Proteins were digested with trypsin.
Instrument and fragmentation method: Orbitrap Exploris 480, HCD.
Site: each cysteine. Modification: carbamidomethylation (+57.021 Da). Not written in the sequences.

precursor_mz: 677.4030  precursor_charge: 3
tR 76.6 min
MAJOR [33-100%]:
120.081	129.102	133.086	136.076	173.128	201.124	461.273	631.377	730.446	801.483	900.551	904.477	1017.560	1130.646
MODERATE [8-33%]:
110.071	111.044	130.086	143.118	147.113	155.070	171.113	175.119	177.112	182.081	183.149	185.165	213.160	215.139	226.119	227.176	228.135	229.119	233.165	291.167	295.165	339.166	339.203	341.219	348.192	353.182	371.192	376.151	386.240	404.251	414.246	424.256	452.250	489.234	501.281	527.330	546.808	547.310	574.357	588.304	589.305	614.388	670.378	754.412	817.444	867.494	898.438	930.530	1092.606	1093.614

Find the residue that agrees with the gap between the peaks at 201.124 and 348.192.
The distance between the peaks is 147.068, which fits the residue mass of phenylalanine (F), 147.068.

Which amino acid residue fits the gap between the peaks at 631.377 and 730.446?
The gap comes to 99.069. The residue that fits is valine (V), residue mass 99.068.

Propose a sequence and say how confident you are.
SIFLDKAEILVAVGLGLGSK
Certainty: 99%
Next best: none in contention

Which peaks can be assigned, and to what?
147.11 is y1, 291.17 is y3, 404.25 is y4, 574.36 is y6, 631.38 is y7, 730.45 is y8, 801.48 is y9, 900.55 is y10, 201.12 is b2, 348.19 is b3, 461.27 is b4, 904.48 is b8, 1017.56 is b9, 1130.65 is b10, 129.10 is y1-H2O, 130.09 is y1-NH3, 386.24 is y4-H2O, 173.13 is a2, 143.12 is VA-CO internal, 171.11 is VA internal, 185.17 is LV-CO internal, 213.16 is LV internal, 227.18 is IL internal, 228.14 is AVG internal, 229.12 is LD internal, 341.22 is AVGL internal, 120.08 is immonium F

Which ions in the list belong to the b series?
b2, b3, b4, b8, b9 and b10.

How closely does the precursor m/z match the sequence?
The calculated m/z equals 677.4014; accordingly, the error equals +2.4 ppm.

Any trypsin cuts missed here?
1 altogether: after K6.

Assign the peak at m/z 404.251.
m/z 404.251 is y4: the last 4 residues (LGSK), charge 1+.